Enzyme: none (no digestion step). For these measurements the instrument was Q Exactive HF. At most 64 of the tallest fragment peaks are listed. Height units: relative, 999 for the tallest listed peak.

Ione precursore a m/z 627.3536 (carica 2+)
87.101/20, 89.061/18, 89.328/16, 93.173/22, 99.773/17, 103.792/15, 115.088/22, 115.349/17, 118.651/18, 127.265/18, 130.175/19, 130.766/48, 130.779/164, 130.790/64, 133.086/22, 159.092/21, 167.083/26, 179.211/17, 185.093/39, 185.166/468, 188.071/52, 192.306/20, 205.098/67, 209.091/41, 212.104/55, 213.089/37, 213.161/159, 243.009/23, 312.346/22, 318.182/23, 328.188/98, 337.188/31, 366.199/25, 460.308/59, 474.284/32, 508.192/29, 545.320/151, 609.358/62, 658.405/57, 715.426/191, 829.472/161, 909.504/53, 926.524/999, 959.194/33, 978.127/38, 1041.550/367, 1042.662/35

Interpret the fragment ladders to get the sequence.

The precursor m/z of 627.3536 at charge 2+ translates to a neutral mass of 1252.693 Da.

The y series goes from the C-terminus, and its starting value is water plus a proton (19.018):
y1 205.098: +186.080 = W
y2 318.182: +113.084 = L/I
y3 474.284: +156.102 = R
y4 545.320: +71.036 = A
y5 658.405: +113.085 = L/I
y6 715.426: +57.021 = G
y7 829.472: +114.046 = N
y8 926.524: +97.052 = P
y9 1041.550: +115.026 = D
MH+ minus the last y ion: 212.15 = possibly L/I + V (order not shown)

The b series is read from the N-terminus and starts from a proton (1.007):
b2 213.161: +212.154 = possibly L/I + V (order not shown)
b3 328.188: +115.027 = D

Reading, N- to C-terminus: (212.154 Da)DPNGLARLW (unresolved stretches are given as masses). Read L as L or I.

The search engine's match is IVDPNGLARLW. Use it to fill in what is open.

212.154: IV, 212.152 by calculation
Its calculated mass is 1252.693 Da, and the precursor gives 1252.693.

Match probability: 0.99
Ion assignments:
imm W 159.09
int(DP-28) 185.09
a2 185.17
y1 205.10
int(PN) 212.10
int(DP) 213.09
b2 213.16
y2 318.18
b3 328.19
y3 474.28
y4 545.32
y5 658.41
y6 715.43
y7 829.47
y8-17 909.50
y8 926.52
y9 1041.55